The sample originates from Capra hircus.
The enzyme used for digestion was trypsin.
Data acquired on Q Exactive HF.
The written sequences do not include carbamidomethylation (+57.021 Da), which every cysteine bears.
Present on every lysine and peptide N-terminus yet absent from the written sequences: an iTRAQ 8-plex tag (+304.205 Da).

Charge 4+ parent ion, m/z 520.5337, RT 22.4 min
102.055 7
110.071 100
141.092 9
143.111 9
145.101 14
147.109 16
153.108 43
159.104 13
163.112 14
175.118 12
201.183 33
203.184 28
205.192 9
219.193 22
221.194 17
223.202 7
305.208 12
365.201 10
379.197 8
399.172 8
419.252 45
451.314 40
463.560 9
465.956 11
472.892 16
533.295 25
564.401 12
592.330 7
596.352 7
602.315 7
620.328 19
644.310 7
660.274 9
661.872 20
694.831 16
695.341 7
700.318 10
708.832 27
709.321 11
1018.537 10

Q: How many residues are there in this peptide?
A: 12 amino acid residues.

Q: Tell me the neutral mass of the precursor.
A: 2078.106 Da, obtained as 4 × (m/z − 1.00728).

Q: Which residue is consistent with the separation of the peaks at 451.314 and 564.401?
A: Delta = 113.087; match: leucine or isoleucine (L/I) (residue mass 113.084).

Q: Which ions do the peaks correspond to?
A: 102.055 imm. E | 110.071 imm. H | 379.197 b(4)++ | 419.252 b(1) | 451.314 y(1) | 472.892 b(9)+++ | 533.295 b(2) | 564.401 y(2) | 592.330 a(3) | 596.352 y(7)++ | 602.315 b(3)-H2O | 620.328 b(3) | 644.310 b(8)++ | 661.872 y(8)++ | 700.318 b(9)-NH3++ | 708.832 b(9)++

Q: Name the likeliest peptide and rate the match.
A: NNSHMNREEVIK
Probability: 0.99

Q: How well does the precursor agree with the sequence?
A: Computed m/z 520.5361, giving -4.6 ppm error.

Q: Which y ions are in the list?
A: y1, y2, y7 and y8.

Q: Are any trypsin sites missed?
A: Cleavage did not occur after R7; the total is 1.

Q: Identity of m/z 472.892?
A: The peak at m/z 472.892 is assigned to b(9)+++, which represents the first 9 residues (NNSHMNREE), charge 3+.